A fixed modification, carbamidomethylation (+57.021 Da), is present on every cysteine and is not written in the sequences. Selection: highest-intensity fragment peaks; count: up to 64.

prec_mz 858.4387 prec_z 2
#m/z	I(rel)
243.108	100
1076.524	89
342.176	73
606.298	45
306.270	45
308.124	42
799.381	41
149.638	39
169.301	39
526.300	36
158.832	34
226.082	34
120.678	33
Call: no confident match

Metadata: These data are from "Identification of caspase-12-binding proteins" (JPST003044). The biological source of the sample is Homo sapiens. The sample: strain: HEK293; material: cell lysate; genotype: stably expressing Strep-tagged cat caspase-12; extract: Strep-Tactin affinity purification; method: nanoLC C18, Q Exactive Plus, data-dependent acquisition. Proteins were digested with trypsin. Fragmentation was carried out by HCD.